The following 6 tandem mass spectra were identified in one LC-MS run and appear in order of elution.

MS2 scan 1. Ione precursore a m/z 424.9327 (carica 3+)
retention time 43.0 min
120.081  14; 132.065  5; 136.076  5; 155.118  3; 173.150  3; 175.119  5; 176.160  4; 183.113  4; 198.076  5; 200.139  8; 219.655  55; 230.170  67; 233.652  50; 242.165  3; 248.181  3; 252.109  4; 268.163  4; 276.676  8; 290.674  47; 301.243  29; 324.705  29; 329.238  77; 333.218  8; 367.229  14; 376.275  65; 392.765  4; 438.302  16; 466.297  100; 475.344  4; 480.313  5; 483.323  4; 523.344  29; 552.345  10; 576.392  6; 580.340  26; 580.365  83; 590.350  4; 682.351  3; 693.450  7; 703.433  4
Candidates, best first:
1) (tmt)-VHNIGFK(tmt) (prob. 99%)
PTMs: a TMT 6/10/11-plex tag on the N-terminus and a TMT 6/10/11-plex tag on K7
Molecular formula: C54[13C]8H99N13[15N]2O13
Theoretical neutral mass: 1271.7756 Da
Precursor mass error: +0.5 ppm
Bonds covered: 6 of 6
Observed mass: 1271.776 Da
Peaks accounted for:
- immonium F, 120.081
- tag ion, 230.170
- b_2 2+, 233.652
- internal HN, 252.109
- b_3 2+, 290.674
- a_1, 301.243
- b_1, 329.238
- y_1, 376.275
- a_2, 438.302
- b_2, 466.297
- y_2, 523.344
- a_3, 552.345
- b_3, 580.340
- y_3, 580.365
- y_4, 693.450

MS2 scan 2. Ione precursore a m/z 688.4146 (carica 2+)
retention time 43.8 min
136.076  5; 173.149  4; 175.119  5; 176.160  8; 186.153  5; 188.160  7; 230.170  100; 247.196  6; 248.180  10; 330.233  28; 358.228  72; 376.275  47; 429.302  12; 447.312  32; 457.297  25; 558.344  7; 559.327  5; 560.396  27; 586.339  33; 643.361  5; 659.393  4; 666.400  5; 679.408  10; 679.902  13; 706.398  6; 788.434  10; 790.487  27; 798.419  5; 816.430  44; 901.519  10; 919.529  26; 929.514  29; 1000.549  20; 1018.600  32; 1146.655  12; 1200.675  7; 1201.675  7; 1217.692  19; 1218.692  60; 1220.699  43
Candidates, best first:
1) (tmt)-QVETELAK(tmt) (prob. 99%)
PTMs: a TMT 6/10/11-plex tag on the N-terminus and a TMT 6/10/11-plex tag on K8
Molecular formula: C55[13C]8H108N12[15N]2O19
Theoretical neutral mass: 1374.8124 Da
Precursor mass error: +1.6 ppm
Bonds covered: 6 of 7
Observed mass: 1374.815 Da
Peaks accounted for:
- tag ion, 230.170
- a_1, 330.233
- b_1, 358.228
- y_1, 376.275
- a_2, 429.302
- y_2, 447.312
- b_2, 457.297
- a_3, 558.344
- y_3, 560.396
- b_3, 586.339
- parent-H2O 2+, 679.408
- parent-NH3 2+, 679.902
- a_5, 788.434
- y_5, 790.487
- b_5-H2O, 798.419
- b_5, 816.430
- y_6-H2O, 901.519
- y_6, 919.529
- b_6, 929.514
- b_7, 1000.549
- y_7, 1018.600

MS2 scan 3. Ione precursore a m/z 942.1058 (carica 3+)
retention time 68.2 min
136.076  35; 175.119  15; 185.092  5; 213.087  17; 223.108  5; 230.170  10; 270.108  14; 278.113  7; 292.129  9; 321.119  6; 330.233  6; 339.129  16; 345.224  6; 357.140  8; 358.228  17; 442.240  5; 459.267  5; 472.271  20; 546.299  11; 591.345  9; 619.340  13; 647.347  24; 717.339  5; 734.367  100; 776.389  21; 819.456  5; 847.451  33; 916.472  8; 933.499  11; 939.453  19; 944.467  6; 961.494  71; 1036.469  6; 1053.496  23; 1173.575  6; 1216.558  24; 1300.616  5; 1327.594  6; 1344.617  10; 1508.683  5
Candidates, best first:
1) (tmt)-QNFDLNPDGSYQYNYETSNGIR (prob. 99%)
PTMs: a TMT 6/10/11-plex tag on the N-terminus
Molecular formula: C120[13C]4H179N32[15N]O43
Theoretical neutral mass: 2823.2939 Da
Precursor mass error: +0.6 ppm
Bonds covered: 17 of 21
Observed mass: 2823.296 Da
Peaks accounted for:
- immonium Y, 136.076
- y_1, 175.119
- internal PD-CO, 185.092
- internal PD, 213.087
- tag ion, 230.170
- internal PDG, 270.108
- internal YN, 278.113
- internal YQ, 292.129
- a_1, 330.233
- y_3, 345.224
- internal PDGS, 357.140
- b_1, 358.228
- y_4-NH3, 442.240
- y_4, 459.267
- b_2, 472.271
- y_5, 546.299
- a_3, 591.345
- b_3, 619.340
- y_6, 647.347
- b_4-NH3, 717.339
- b_4, 734.367
- y_7, 776.389
- a_5, 819.456
- b_5, 847.451
- a_6, 933.499
- y_8, 939.453
- b_6-NH3, 944.467
- b_6, 961.494
- y_9-NH3, 1036.469
- y_9, 1053.496
- b_8, 1173.575
- y_10, 1216.558
- y_11-NH3, 1327.594
- y_11, 1344.617

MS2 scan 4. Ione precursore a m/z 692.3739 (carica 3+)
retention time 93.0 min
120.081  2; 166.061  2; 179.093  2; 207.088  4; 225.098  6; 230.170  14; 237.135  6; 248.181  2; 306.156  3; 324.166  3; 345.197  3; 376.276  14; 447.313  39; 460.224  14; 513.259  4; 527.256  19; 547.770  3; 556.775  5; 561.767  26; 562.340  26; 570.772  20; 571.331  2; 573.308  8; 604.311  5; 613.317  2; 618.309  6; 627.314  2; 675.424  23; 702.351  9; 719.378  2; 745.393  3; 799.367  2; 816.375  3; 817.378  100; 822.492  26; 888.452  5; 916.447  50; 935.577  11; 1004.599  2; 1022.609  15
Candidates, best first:
1) (tmt)-DDIEDVHSLFLDAK(tmt) (prob. 99%)
PTMs: a TMT 6/10/11-plex tag on the N-terminus and a TMT 6/10/11-plex tag on K14
Molecular formula: C87[13C]8H149N19[15N]2O30
Theoretical neutral mass: 2074.0988 Da
Precursor mass error: +0.5 ppm
Bonds covered: 13 of 13
Observed mass: 2074.100 Da
Peaks accounted for:
- immonium F, 120.081
- internal HS-H2O, 207.088
- internal HS, 225.098
- tag ion, 230.170
- internal VH, 237.135
- internal VHS-H2O, 306.156
- internal VHS, 324.166
- b_1, 345.197
- y_1, 376.276
- y_2, 447.313
- b_2, 460.224
- b_7 2+, 527.256
- b_8-H2O 2+, 561.767
- y_3, 562.340
- b_8 2+, 570.772
- y_8-H2O 2+, 571.331
- b_3, 573.308
- b_9-H2O 2+, 618.309
- b_9 2+, 627.314
- y_4, 675.424
- b_4, 702.351
- b_5-H2O, 799.367
- b_5, 817.378
- y_5, 822.492
- a_6, 888.452
- b_6, 916.447
- y_6, 935.577
- y_7-H2O, 1004.599
- y_7, 1022.609

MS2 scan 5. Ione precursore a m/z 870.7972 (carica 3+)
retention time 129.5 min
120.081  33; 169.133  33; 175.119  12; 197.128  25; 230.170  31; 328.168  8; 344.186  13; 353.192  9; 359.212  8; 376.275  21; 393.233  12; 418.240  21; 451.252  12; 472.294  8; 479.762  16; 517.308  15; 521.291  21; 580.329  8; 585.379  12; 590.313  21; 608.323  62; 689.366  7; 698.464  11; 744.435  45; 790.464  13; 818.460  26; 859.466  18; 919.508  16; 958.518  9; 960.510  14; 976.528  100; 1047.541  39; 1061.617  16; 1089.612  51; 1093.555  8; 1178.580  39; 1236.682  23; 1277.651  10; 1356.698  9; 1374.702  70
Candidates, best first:
1) (tmt)-YQSPITGLFPVMSTDQVVGSVR (prob. 99%)
PTMs: a TMT 6/10/11-plex tag on the N-terminus
Molecular formula: C114[13C]4H189N28[15N]O35S
Theoretical neutral mass: 2609.3726 Da
Precursor mass error: -1.1 ppm
Bonds covered: 17 of 21
Observed mass: 2609.370 Da
Peaks accounted for:
- immonium F, 120.081
- internal PV-CO, 169.133
- y_1, 175.119
- internal PV, 197.128
- tag ion, 230.170
- internal PVM, 328.168
- b_1, 393.233
- y_4, 418.240
- y_5, 517.308
- b_2, 521.291
- a_3, 580.329
- b_3-H2O, 590.313
- b_3, 608.323
- y_7, 744.435
- a_5, 790.464
- b_5, 818.460
- y_8, 859.466
- b_6, 919.508
- b_7-H2O, 958.518
- y_9, 960.510
- b_7, 976.528
- y_10, 1047.541
- a_8, 1061.617
- b_8, 1089.612
- y_11, 1178.580
- b_9, 1236.682
- y_12, 1277.651
- y_13-H2O, 1356.698
- y_13, 1374.702

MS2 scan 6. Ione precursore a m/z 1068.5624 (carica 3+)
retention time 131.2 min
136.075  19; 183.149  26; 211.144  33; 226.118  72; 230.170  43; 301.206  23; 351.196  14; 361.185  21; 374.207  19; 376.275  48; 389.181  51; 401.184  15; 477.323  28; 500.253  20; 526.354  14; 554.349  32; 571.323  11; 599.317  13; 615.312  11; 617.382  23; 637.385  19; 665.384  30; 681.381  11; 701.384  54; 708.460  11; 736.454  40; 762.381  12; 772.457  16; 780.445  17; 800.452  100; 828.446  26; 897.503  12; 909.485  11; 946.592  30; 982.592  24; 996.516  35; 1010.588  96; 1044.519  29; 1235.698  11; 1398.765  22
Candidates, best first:
1) (tmt)-APGVM(ox)VPIPQYP(ox)LYSATISEYGMTK(tmt) (prob. 95%)
2) (tmt)-APGVM(ox)VPIPQYPLYSATISEYGM(ox)TK(tmt) (prob. 5%)
PTMs: a TMT 6/10/11-plex tag on the N-terminus, oxidation on M5, oxidation on P12 and a TMT 6/10/11-plex tag on K25
Molecular formula: C141[13C]8H233N29[15N]2O42S2
Theoretical neutral mass: 3202.6700 Da
Precursor mass error: -1.4 ppm
Bonds covered: 13 of 24
Observed mass: 3202.665 Da
Peaks accounted for for the first candidate:
- immonium Y, 136.075
- internal PI-CO, 183.149
- internal PI, 211.144
- internal PQ, 226.118
- tag ion, 230.170
- b_1, 301.206
- y_1, 376.275
- internal PQY, 389.181
- internal PGVM(ox), 401.184
- y_2, 477.323
- internal PGVM(ox)V, 500.253
- a_4, 526.354
- b_4, 554.349
- internal PIPQY, 599.317
- internal PQYP(ox)L, 615.312
- b_5-CH4SO, 637.385
- y_4, 665.384
- b_5, 701.384
- b_6-CH4SO, 736.454
- a_6, 772.457
- b_6, 800.452
- y_5, 828.446
- b_7, 897.503
- b_8-CH4SO, 946.592
- a_8, 982.592
- b_8, 1010.588
- y_7, 1044.519
- b_10, 1235.698
- b_11, 1398.765

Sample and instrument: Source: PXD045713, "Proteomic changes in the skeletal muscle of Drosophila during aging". The sample was obtained from Drosophila melanogaster. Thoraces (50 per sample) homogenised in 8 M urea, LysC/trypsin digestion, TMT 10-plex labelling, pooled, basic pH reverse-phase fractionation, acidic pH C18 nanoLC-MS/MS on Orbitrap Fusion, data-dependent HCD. The protein sample was treated with trypsin for digestion. Instrument: Orbitrap Fusion (fragmentation by HCD).